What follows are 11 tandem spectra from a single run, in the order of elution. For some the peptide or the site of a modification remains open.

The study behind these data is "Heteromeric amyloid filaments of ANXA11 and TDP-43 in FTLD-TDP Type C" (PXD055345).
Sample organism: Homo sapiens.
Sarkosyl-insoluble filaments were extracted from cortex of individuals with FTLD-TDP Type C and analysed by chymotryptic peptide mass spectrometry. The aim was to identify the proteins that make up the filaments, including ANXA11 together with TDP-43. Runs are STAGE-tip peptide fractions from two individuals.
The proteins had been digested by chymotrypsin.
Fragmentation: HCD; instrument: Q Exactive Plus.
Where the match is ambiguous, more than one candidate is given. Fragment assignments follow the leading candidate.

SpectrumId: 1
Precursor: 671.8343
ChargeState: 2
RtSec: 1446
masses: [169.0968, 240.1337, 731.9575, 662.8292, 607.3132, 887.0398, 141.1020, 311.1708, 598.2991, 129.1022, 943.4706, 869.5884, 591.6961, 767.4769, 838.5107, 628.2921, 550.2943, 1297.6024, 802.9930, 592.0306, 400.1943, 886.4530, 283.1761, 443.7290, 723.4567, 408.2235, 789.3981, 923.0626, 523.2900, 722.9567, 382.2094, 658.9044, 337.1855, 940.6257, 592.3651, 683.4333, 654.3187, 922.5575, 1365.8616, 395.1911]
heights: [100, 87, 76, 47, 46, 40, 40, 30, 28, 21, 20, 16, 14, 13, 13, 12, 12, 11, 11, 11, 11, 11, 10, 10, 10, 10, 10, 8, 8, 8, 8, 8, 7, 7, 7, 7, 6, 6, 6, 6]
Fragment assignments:
m/z 789.3981: y8
m/z 886.4530: y9
m/z 443.7290: y9²⁺
m/z 943.4706: y10
m/z 550.2943: y11²⁺
m/z 607.3132: y12²⁺
m/z 400.1943: b3
m/z 662.8292: precursor-H2O²⁺
Interpretation: ENRGPPGGNR[Dimethyl]GGF
Conf.: 0.35

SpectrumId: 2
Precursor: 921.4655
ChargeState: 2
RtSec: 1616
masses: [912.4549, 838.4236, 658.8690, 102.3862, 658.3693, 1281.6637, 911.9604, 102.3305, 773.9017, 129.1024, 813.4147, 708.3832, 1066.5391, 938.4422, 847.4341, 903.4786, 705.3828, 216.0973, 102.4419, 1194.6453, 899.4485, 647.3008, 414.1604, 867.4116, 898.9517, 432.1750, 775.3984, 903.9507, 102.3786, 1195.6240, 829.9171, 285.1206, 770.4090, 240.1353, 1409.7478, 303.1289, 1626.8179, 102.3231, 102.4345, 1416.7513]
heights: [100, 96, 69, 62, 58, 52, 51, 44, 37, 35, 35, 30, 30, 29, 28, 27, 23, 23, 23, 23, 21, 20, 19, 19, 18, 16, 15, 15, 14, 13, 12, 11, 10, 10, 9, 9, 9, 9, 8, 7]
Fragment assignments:
m/z 867.4116: y7
m/z 938.4422: y8
m/z 1066.5391: y9
m/z 1194.6453: y10
m/z 1281.6637: y11
m/z 1409.7478: y12
m/z 705.3828: y12²⁺
m/z 813.4147: y14²⁺
m/z 216.0973: b2
m/z 303.1289: b3
m/z 432.1750: b4
m/z 647.3008: b6
m/z 775.3984: b7
m/z 903.4786: b8
m/z 708.3832: b13²⁺
m/z 773.9017: b14²⁺
m/z 838.4236: b15²⁺
m/z 285.1206: b3-H2O
m/z 414.1604: b4-H2O
m/z 829.9171: b15-NH3²⁺
m/z 911.9604: precursor-H2O²⁺
m/z 912.4549: precursor-NH3²⁺
Interpretation: TNSEKSKKAREGVMEF with an M+1 precursor
Conf.: 0.99

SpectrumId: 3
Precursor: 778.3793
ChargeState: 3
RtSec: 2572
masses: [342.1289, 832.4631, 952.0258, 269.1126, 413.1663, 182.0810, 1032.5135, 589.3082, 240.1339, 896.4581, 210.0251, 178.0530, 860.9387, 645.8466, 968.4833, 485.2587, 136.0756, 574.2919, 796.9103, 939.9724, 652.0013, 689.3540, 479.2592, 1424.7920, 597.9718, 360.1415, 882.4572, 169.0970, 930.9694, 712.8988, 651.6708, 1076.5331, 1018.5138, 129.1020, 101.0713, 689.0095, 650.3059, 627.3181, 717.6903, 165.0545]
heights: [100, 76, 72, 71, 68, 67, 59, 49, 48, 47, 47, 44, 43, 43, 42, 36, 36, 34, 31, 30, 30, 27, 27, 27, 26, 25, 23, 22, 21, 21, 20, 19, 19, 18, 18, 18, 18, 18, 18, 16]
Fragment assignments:
m/z 182.0810: y1
m/z 269.1126: y2
m/z 485.2587: b8²⁺
m/z 589.3082: b10²⁺
m/z 645.8466: b11²⁺
m/z 796.9103: b14²⁺
m/z 860.9387: b15²⁺
m/z 896.4581: b16²⁺
m/z 939.9724: b17²⁺
m/z 968.4833: b18²⁺
m/z 1032.5135: b19²⁺
m/z 930.9694: b17-H2O²⁺
m/z 101.0713: immonium Q
m/z 136.0756: immonium Y
Interpretation: RRLLEGEDAHLSSQQASGQSY with an M+1 precursor
Conf.: 0.98

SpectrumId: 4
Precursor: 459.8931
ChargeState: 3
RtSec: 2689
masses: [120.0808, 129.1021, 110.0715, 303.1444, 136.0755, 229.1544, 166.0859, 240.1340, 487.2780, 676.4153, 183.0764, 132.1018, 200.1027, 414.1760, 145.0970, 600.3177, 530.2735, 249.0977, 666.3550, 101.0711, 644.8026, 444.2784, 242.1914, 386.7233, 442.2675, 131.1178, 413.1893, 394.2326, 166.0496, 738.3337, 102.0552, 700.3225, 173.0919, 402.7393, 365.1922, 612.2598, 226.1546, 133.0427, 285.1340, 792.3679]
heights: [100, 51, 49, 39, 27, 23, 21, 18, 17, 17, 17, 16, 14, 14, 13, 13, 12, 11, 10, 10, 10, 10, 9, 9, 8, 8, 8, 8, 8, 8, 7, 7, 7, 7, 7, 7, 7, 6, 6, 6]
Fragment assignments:
m/z 166.0859: y1
m/z 303.1444: y2
m/z 530.2735: y4
m/z 792.3679: y6
m/z 200.1027: b2
m/z 700.3225: b6
m/z 285.1340: y2-H2O
m/z 413.1893: y3-H2O
m/z 414.1760: y3-NH3
m/z 644.8026: y10-NH3²⁺
m/z 183.0764: b2-NH3
m/z 365.1922: int. VQH
m/z 101.0711: immonium Q
m/z 102.0552: immonium E
m/z 110.0715: immonium H
m/z 120.0808: immonium F
Interpretation: AQEKQDFVQHF with an M+1 precursor
Conf.: 0.99

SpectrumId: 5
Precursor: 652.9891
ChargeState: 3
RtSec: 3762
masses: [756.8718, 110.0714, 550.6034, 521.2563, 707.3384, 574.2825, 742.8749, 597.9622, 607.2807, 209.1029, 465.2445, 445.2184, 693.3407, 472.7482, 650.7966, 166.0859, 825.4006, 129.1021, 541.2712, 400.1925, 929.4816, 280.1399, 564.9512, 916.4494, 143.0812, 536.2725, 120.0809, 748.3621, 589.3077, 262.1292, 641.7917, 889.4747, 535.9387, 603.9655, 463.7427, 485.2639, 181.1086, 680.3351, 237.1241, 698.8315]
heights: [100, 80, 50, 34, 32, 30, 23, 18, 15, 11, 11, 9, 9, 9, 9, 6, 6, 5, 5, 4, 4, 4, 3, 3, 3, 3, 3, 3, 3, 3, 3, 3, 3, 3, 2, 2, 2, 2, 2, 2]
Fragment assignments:
m/z 166.0859: y1
m/z 237.1241: y2
m/z 445.2184: y4
m/z 916.4494: y9
m/z 400.1925: b4
m/z 463.7427: b8²⁺
m/z 521.2563: b9²⁺
m/z 607.2807: b11²⁺
m/z 650.7966: b12²⁺
m/z 707.3384: b13²⁺
m/z 756.8718: b14²⁺
m/z 825.4006: b15²⁺
m/z 641.7917: b12-H2O²⁺
m/z 698.8315: b13-NH3²⁺
m/z 748.3621: b14-NH3²⁺
m/z 143.0812: int. AA
m/z 181.1086: int. HA-CO
m/z 209.1029: int. HA
m/z 280.1399: int. HAA
m/z 110.0714: immonium H
m/z 120.0809: immonium F
Interpretation: RGGEIREQN[Deamidated]GDSLVHAAF
Conf.: 0.99

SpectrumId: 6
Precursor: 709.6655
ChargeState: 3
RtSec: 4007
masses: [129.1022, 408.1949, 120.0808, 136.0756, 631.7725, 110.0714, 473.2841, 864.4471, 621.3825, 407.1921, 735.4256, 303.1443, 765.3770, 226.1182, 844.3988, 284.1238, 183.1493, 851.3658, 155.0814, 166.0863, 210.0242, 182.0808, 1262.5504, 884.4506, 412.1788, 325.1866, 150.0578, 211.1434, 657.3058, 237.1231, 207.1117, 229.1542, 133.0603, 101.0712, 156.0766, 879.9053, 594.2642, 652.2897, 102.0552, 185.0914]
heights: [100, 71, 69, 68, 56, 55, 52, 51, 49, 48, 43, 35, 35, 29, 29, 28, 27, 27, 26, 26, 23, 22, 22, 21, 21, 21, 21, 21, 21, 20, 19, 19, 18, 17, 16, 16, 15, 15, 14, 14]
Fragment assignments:
m/z 166.0863: y1
m/z 303.1443: y2
m/z 594.2642: y4
m/z 851.3658: y7
m/z 1262.5504: y11
m/z 631.7725: y11²⁺
m/z 407.1921: b3
m/z 652.2897: b6
m/z 765.3770: b7
m/z 864.4471: b8
m/z 155.0814: int. PG
m/z 284.1238: int. PGE
m/z 412.1788: int. PGEQ
m/z 101.0712: immonium Q
m/z 102.0552: immonium E
m/z 110.0714: immonium H
m/z 120.0808: immonium F
m/z 136.0756: immonium Y
Interpretation: KYDGSTIVPGEQGAEYQHF with an M+1 precursor
Conf.: 0.90

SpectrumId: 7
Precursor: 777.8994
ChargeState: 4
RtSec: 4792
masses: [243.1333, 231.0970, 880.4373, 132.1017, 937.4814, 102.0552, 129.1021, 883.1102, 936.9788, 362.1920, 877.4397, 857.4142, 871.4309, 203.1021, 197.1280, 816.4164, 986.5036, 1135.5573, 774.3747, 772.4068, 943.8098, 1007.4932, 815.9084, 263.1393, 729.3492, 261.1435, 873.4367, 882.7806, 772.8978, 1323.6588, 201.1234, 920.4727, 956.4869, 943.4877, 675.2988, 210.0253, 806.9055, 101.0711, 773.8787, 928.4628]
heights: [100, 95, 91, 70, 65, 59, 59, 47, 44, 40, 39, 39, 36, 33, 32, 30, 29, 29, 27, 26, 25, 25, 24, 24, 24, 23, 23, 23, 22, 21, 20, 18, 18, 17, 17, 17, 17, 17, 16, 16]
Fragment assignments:
m/z 132.1017: y1
m/z 261.1435: y2
m/z 362.1920: y3
m/z 920.4727: y8
m/z 1007.4932: y9
m/z 1135.5573: y10
m/z 201.1234: b2
m/z 772.4068: b14²⁺
m/z 815.9084: b15²⁺
m/z 880.4373: b16²⁺
m/z 936.9788: b17²⁺
m/z 986.5036: b18²⁺
m/z 1323.6588: b24²⁺
m/z 882.7806: b24³⁺
m/z 243.1333: y2-H2O
m/z 816.4164: y7-NH3
m/z 773.8787: y14-NH3²⁺
m/z 806.9055: b15-H2O²⁺
m/z 871.4309: b16-H2O²⁺
m/z 928.4628: b17-NH3²⁺
m/z 772.8978: precursor-H2O⁴⁺
m/z 203.1021: int. TE-CO
m/z 231.0970: int. TE
m/z 101.0711: immonium Q
m/z 102.0552: immonium E
m/z 774.3747: y14-NH3²⁺+i
m/z 883.1102: b24³⁺+i
m/z 937.4814: b17²⁺+i
Interpretation: LSKTEELNKEVASNSELVQSSRSEVTEL with an M+2 precursor
Conf.: 0.90

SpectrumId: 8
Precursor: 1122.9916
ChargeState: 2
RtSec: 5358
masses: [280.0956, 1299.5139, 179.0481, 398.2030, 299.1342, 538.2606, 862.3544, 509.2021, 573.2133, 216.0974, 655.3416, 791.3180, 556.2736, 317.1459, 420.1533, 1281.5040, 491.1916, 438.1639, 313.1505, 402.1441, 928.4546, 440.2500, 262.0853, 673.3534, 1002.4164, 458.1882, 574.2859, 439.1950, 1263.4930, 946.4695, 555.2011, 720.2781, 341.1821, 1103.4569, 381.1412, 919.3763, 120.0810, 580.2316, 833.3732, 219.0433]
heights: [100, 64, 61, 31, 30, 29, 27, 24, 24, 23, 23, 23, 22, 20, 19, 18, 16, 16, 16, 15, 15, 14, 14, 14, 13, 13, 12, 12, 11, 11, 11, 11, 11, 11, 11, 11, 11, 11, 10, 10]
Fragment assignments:
m/z 179.0481: y1
m/z 280.0956: y2
m/z 381.1412: y3
m/z 438.1639: y4
m/z 509.2021: y5
m/z 580.2316: y6
m/z 1299.5139: y13
m/z 216.0974: b2
m/z 317.1459: b3
m/z 574.2859: b6
m/z 673.3534: b7
m/z 833.3732: b8
m/z 946.4695: b9
m/z 262.0853: y2-H2O
m/z 420.1533: y4-H2O
m/z 491.1916: y5-H2O
m/z 1281.5040: y13-H2O
m/z 299.1342: b3-H2O
m/z 398.2030: b4-H2O
m/z 556.2736: b6-H2O
m/z 655.3416: b7-H2O
m/z 928.4546: b9-H2O
m/z 458.1882: int. PSASD
m/z 573.2133: int. PSASDD
m/z 120.0810: immonium F
Interpretation: SQTVSAVC[Carbamidomethyl]LPSASDDFAAGTTC[Carbamidomethyl]
Conf.: 0.99

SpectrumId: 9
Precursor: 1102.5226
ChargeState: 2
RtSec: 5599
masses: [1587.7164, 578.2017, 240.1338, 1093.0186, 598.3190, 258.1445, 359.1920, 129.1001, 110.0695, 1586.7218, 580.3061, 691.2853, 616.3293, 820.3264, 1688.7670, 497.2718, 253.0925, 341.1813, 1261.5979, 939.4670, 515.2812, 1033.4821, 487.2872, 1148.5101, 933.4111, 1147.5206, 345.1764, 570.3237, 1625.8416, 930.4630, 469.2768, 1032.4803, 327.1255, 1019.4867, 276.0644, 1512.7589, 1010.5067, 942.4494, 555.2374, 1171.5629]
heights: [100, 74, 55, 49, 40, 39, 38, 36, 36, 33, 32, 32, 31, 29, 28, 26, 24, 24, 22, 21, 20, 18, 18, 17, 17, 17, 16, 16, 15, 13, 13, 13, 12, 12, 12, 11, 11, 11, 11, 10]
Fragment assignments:
m/z 578.2017: y4
m/z 691.2853: y5
m/z 820.3264: y6
m/z 933.4111: y7
m/z 1032.4803: y8
m/z 1147.5206: y9
m/z 1587.7164: y13
m/z 1688.7670: y14
m/z 258.1445: b2
m/z 345.1764: b3
m/z 515.2812: b5
m/z 616.3293: b6
m/z 1171.5629: b11
m/z 1512.7589: b14
m/z 1625.8416: b15
m/z 939.4670: b17²⁺
m/z 1019.4867: b18²⁺
m/z 240.1338: b2-H2O
m/z 497.2718: b5-H2O
m/z 598.3190: b6-H2O
m/z 930.4630: b17-H2O²⁺
m/z 487.2872: a5
m/z 1093.0186: precursor-H2O²⁺
m/z 253.0925: int. HD
m/z 276.0644: int. DC[Carbamidomethyl]
m/z 359.1920: int. SGLT
m/z 110.0695: immonium H
m/z 1033.4821: y8+i
Interpretation: EKSGLTPN[Deamidated]DIDVIELHDC[Carbamidomethyl]F with an M+1 precursor
Conf.: 0.75
Not ruled out: EKSGLTPNDIDVIELHDC[Carbamidomethyl]F with an M+2 precursor, probability 0.15

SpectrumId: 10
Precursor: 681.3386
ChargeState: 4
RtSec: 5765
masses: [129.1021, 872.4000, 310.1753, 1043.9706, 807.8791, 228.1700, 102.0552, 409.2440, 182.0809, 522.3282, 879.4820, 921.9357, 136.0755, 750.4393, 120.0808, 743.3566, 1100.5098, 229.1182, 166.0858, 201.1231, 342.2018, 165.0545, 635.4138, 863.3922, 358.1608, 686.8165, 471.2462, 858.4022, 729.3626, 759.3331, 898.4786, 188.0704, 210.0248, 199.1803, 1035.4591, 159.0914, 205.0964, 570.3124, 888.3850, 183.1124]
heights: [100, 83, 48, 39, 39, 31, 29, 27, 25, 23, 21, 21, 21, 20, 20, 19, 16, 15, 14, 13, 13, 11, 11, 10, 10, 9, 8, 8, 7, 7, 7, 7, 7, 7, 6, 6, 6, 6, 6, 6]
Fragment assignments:
m/z 182.0809: y1
m/z 310.1753: y2
m/z 409.2440: y3
m/z 522.3282: y4
m/z 635.4138: y5
m/z 750.4393: y6
m/z 879.4820: y7
m/z 228.1700: b2
m/z 686.8165: b11²⁺
m/z 743.3566: b12²⁺
m/z 807.8791: b13²⁺
m/z 872.4000: b14²⁺
m/z 921.9357: b15²⁺
m/z 1043.9706: b17²⁺
m/z 1100.5098: b18²⁺
m/z 863.3922: b14-H2O²⁺
m/z 1035.4591: b17-NH3²⁺
m/z 201.1231: int. EV-CO
m/z 229.1182: int. EV
m/z 342.2018: int. DLI
m/z 358.1608: int. EEV
m/z 471.2462: int. LEEV
m/z 102.0552: immonium E
m/z 136.0755: immonium Y
Interpretation: VKENQQEEARC[Carbamidomethyl]LEEVEDLIVKY with an M+1 precursor
Conf.: 0.98

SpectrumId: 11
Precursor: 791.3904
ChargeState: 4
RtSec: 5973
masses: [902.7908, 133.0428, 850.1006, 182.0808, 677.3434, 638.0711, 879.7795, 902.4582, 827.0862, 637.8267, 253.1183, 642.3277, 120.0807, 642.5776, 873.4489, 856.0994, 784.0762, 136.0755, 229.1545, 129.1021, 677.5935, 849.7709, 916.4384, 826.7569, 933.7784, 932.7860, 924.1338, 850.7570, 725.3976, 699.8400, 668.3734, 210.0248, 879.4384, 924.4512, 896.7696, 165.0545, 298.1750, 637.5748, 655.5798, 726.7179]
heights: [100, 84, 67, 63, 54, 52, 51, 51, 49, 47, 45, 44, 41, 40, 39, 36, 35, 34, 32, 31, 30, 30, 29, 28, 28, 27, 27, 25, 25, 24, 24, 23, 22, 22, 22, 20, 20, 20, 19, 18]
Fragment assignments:
m/z 182.0808: y1
m/z 253.1183: y2
m/z 668.3734: b12²⁺
m/z 725.3976: b13²⁺
m/z 726.7179: b19³⁺
m/z 784.0762: b21³⁺
m/z 827.0862: b22³⁺
m/z 856.0994: b23³⁺
m/z 879.7795: b24³⁺
m/z 133.0428: immonium C(cam)
m/z 136.0755: immonium Y
Interpretation: SRN[Deamidated]SKPVHTTILNPHIHLMGDESAC[Carbamidomethyl]IAY
Conf.: 0.65
Not ruled out: SR[Deamidated]NSKPVHTTILNPHIHLMGDESAC[Carbamidomethyl]IAY, probability 0.05; SRNSKPVHTTILN[Deamidated]PHIHLMGDESAC[Carbamidomethyl]IAY, probability 0.05